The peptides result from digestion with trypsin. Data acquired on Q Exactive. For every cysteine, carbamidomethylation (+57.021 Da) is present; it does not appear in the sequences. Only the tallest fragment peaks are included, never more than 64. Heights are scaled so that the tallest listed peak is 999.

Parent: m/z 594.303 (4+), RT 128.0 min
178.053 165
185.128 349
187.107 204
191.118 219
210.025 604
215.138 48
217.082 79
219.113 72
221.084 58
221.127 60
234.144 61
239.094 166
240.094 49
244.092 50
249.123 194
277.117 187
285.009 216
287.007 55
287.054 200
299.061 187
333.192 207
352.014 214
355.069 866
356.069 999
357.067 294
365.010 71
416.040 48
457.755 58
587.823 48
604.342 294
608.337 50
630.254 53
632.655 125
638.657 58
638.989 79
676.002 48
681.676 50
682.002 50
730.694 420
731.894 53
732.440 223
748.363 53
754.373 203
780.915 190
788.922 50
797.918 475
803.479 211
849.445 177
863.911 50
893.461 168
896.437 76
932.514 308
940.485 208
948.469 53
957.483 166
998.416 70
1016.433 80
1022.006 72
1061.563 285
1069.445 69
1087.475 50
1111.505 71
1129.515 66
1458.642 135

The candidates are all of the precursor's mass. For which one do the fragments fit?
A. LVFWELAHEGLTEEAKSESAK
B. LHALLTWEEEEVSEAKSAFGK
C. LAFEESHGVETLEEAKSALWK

Final answer: C, LAFEESHGVETLEEAKSALWK.

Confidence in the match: 0.99
Identified fragments:
  333.19 y2 +WK
  604.34 y5 +SAL
  732.44 y6 +K
  803.48 y7 +A
  932.51 y8 +E
  1061.56 y9 +E
  587.82 y10++ +L
  780.92 y14++
  849.45 y15++ +H
  957.48 y17++ +ES
  638.66 y17+++
  1022.01 y18++ +E
  681.68 y18+++
  730.69 y19+++ +F
  754.37 y20+++ +A
  185.13 b2 +LA
  457.76 y8-H2O++
  948.47 y17-H2O++
  638.99 y17+++ M+1